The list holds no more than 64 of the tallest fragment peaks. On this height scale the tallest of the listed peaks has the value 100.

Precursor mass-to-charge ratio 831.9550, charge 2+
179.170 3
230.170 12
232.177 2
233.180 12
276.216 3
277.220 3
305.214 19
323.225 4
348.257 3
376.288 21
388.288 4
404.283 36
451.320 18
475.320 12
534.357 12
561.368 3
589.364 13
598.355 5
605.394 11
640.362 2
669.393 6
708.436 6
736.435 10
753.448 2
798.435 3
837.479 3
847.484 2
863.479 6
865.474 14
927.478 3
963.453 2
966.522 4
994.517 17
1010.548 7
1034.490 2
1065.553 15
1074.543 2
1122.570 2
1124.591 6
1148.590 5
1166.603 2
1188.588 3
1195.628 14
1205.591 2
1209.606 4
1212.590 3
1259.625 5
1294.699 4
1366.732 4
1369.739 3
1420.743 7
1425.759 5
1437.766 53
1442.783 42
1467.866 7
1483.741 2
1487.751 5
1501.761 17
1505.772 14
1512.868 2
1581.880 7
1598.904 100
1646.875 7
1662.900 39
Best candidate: [+304.2071]-VANFEEAM[+15.9949]K[+304.2071]
Assignment confidence: high, 99%
PTMs: a TMTpro tag on the N-terminus, oxidation on M8 and a TMTpro tag on K9
Chemical formula: C61[13C]14H121N13[15N]4O22S
Monoisotopic mass: 1661.8944 Da
Error: +0.6 ppm
Bonds covered: 8 of 8
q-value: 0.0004
Species: Python bivittatus
Precursor neutral mass: 1661.895 Da
Peak labels:
- cleaved tag, 305.214
- a1, 376.288
- b1, 404.283
- y1, 451.320
- b2, 475.320
- y2-CH4SO, 534.357
- a3, 561.368
- b3, 589.364
- y2, 598.355
- y3-CH4SO, 605.394
- y3, 669.393
- a4, 708.436
- b4, 736.435
- y4, 798.435
- a5, 837.479
- y5-CH4SO, 863.479
- b5, 865.474
- y5, 927.478
- a6, 966.522
- b6, 994.517
- y6-CH4SO, 1010.548
- b7, 1065.553
- y6, 1074.543
- y7-CH4SO, 1124.591
- b8-CH4SO, 1148.590
- y7, 1188.588
- y8-CH4SO, 1195.628
- b8, 1212.590
- y8, 1259.625
- precursor, 1662.900

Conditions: In terms of species, the sample is from Python bivittatus. Recorded for this sample: material: heart ventricle tissue; mixed: pooled feeding timepoints (TMT multiplex). Digested with trypsin. Measured on Q Exactive HF-X. Fragment m/z values are singly charged equivalents where a charge could be assigned, and as recorded otherwise.